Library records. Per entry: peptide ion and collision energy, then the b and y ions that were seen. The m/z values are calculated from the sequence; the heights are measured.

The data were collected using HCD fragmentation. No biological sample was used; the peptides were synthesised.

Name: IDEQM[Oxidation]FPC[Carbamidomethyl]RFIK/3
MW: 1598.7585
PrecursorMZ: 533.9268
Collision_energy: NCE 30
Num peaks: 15
147.1128 20 y1
204.1363 11 y3++
229.1183 18 b2
260.1969 4 y2
358.1609 1 b3
410.7285 7 y6++
484.2628 4 y7++
557.7805 6 y8++
621.8098 12 y9++
686.3311 35 y10++
743.8445 100 y11++
820.4498 24 y6
967.5182 8 y7
1114.5536 3 y8
1340.5762 1 b10

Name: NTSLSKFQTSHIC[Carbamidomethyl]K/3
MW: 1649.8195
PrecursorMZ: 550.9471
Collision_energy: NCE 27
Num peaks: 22
147.1128 7 y1
216.0979 26 b2
303.1299 2 b3
307.1435 10 y2
322.6629 2 y5++
373.1867 2 y6++
420.2275 3 y3
504.2614 2 b9++
510.7502 3 y8++
557.2864 3 y4
574.7977 4 y9++
616.3069 3 b11++
618.3137 28 y10++
644.3185 5 y5
672.8489 2 b12++
674.8557 23 y11++
718.3718 100 y12++
745.3661 9 y6
752.8643 3 b13++
768.8956 10 y13++
873.4247 4 y7
1020.4931 5 y8

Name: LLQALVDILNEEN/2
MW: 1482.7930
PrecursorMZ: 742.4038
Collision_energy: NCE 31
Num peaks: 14
133.0608 100 y1
227.1754 35 b2
262.1034 36 y2
355.2340 56 b3
391.1460 13 y3
426.2711 79 b4
505.1889 21 y4
539.3552 58 b5
618.2729 23 y5
638.4236 31 b6
753.4505 54 b7
866.5346 36 b8
979.6187 6 b9
1222.7042 14 b11

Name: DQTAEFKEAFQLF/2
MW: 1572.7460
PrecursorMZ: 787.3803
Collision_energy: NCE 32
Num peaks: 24
166.0863 41 y1
244.0928 100 b2
279.1703 57 y2
345.1405 32 b3
407.2289 5 y3
416.1776 9 b4
475.2167 3 b8++
510.7353 4 b9++
545.2202 20 b5
554.2973 2 y4
584.2695 6 b10++
648.2988 4 b11++
692.2886 12 b6
704.8408 3 b12++
820.3835 3 b7
882.4720 10 y7
949.4261 13 b8
1020.4633 32 b9
1029.5404 9 y8
1158.5830 7 y9
1167.5317 17 b10
1229.6201 7 y10
1295.5902 12 b11
1330.6677 5 y11

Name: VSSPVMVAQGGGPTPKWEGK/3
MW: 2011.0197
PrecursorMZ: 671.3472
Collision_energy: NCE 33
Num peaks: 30
147.1128 15 y1
187.1077 26 b2
204.1343 49 y2
333.1768 13 y3
371.1925 10 b4
372.7056 4 y6++
470.2609 2 b5
519.2562 29 y4
528.7773 5 y10++
557.2880 28 y11++
601.3014 3 b6
621.3173 26 y12++
647.3511 3 y5
656.8359 79 y13++
706.3701 58 y14++
744.4039 62 y6
771.8903 100 y15++
821.4245 32 y16++
845.4516 5 y7
869.9509 34 y17++
913.4669 10 y18++
942.5043 21 y8
956.9829 15 y19++
999.5258 14 y9
1056.5472 23 y10
1113.5687 71 y11
1241.6273 12 y12
1312.6644 28 y13
1411.7328 8 y14
1542.7733 4 y15

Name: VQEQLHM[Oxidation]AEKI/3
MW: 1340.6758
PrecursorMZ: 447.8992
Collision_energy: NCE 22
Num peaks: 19
132.1019 4 y1
228.1343 34 b2
260.1969 5 y2
357.1768 3 b3
368.1928 2 b6++
372.6891 4 y6++
389.2395 1 y3
429.2311 4 y7++
441.7105 1 b7++
460.2766 2 y4
493.2604 7 y8++
541.7504 1 b9++
557.7817 100 y9++
605.7979 2 b10++
607.3120 4 y5
621.8110 56 y10++
744.3709 6 y6
857.4550 2 y7
1082.4935 1 b9

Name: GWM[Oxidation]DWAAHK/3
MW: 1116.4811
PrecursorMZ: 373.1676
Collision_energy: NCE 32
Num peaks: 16
142.5895 3 y2++
147.1128 48 y1
178.1080 6 y3++
213.6266 6 y4++
244.1080 61 b2
284.1717 76 y2
306.6663 8 y5++
355.2088 66 y3
364.1797 5 y6++
391.1435 4 b3
426.2459 100 y4
437.6974 12 y7++
506.1704 5 b4
612.3253 31 y5
727.3522 18 y6
874.3876 1 y7

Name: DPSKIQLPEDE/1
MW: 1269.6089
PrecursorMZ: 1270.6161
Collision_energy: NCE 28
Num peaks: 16
213.0870 2 b2
300.1190 4 b3
428.2140 15 b4
489.1827 22 y4
541.2980 22 b5
602.2668 7 y5
669.3566 32 b6
730.3254 5 y6
782.4407 100 b7
843.4094 2 y7
879.4935 2 b8
971.5044 4 y8
1008.5360 6 b9
1058.5364 3 y9
1123.5630 7 b10
1155.5892 23 y10

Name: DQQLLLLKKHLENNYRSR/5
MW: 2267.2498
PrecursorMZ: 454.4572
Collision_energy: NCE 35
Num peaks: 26
175.1190 29 y1
244.0928 28 b2
262.1510 6 y2
291.1613 2 y4++
348.1828 9 y5++
351.1808 3 y8+++
372.1514 16 b3
396.8671 38 y9+++
405.2043 23 y6++
418.2521 4 y3
439.5655 17 y10+++
469.7256 36 y7++
482.2638 54 y11+++
485.2354 9 b4
519.9584 85 y12+++
525.3069 6 b13+++
526.2676 58 y8++
557.6531 79 y13+++
594.7971 100 y9++
598.3195 2 b5
633.0425 7 y15+++
658.8445 57 y10++
722.8920 27 y11++
779.4341 12 y12++
809.4012 2 y6
835.9761 3 y13++

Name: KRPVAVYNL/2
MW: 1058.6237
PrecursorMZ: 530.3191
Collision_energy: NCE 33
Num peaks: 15
132.1019 14 y1
246.1448 36 y2
276.6844 3 b5++
285.2033 13 b2
326.2187 19 b6++
407.7503 13 b7++
409.2082 7 y3
464.7718 15 b8++
481.3245 10 b4
552.3616 40 b5
651.4301 100 b6
775.4349 2 y7
814.4934 70 b7
928.5363 24 b8
931.5359 1 y8

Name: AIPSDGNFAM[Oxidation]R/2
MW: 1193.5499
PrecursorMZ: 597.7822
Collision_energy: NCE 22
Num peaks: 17
175.1190 1 y1
185.1284 3 b2
282.1812 1 b3
322.1544 1 y2
369.2133 1 b4
393.1915 1 y3
484.2402 1 b5
505.7216 100 y9++
540.2599 1 y4
541.2617 1 b6
562.2637 1 y10++
654.3028 1 y5
655.3046 1 b7
711.3243 1 y6
826.3512 1 y7
913.3832 1 y8
1010.4360 7 y9

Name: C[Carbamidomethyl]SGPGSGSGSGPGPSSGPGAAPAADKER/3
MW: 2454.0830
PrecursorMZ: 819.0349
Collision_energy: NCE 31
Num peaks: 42
175.1190 8 y1
248.0699 31 b2
304.1616 2 y2
305.0914 7 b3
393.7089 36 y7++
432.2565 20 y3
459.1656 3 b5
464.7460 6 y9++
493.2567 2 y10++
541.7831 26 y11++
546.1977 2 b6
547.2834 7 y4
570.2938 13 y12++
613.8098 5 y13++
618.3206 7 y5
689.3577 9 y6
705.8522 9 y15++
734.3630 3 y16++
782.8893 20 y17++
786.4105 100 y7
811.4001 15 y18++
834.3047 2 b10
854.9161 2 y19++
857.4476 29 y8
883.4268 11 y20++
891.3261 2 b11
926.9428 4 y21++
928.4847 18 y9
955.4536 20 y22++
985.5061 11 y10
998.9696 6 y23++
1027.4803 6 y24++
1045.4004 5 b13
1076.0067 10 y25++
1082.5588 28 y11
1104.5175 47 y26++
1139.5803 17 y12
1226.6124 7 y13
1313.6444 2 y14
1316.5172 3 b16
1373.5386 3 b17
1410.6971 3 y15

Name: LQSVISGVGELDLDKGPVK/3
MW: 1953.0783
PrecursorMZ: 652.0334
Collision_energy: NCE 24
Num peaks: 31
147.1128 2 y1
242.1499 43 b2
246.1812 1 y2
264.6788 1 y5++
329.1819 7 b3
343.2340 1 y3
378.7343 1 y7++
400.2554 3 y4
428.2504 3 b4
436.2478 1 y8++
492.7899 1 y9++
528.3504 3 y5
541.3344 1 b5
585.8219 3 y11++
635.3561 1 y12++
643.3774 1 y6
663.8668 7 y13++
707.3828 19 y14++
756.4614 1 y7
763.9249 25 y15++
813.4590 12 y16++
856.9751 100 y17++
871.4883 3 y8
904.4937 1 b18++
921.0044 4 y18++
970.5204 1 b10
984.5724 1 y9
1113.6150 1 y10
1170.6365 3 y11
1326.7263 1 y13
1413.7584 1 y14

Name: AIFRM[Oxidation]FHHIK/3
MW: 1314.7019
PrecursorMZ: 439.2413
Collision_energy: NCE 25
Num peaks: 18
147.1128 10 y1
185.1284 11 b2
199.1315 1 y3++
260.1969 6 y2
267.6610 1 y4++
397.2558 8 y3
460.2340 2 b7++
492.7635 4 y7++
528.7634 18 b8++
566.2977 100 y8++
585.3055 6 b9++
622.8397 18 y9++
635.3334 1 b5
681.3831 1 y5
782.4018 2 b6
828.4185 1 y6
919.4607 7 b7
1056.5197 1 b8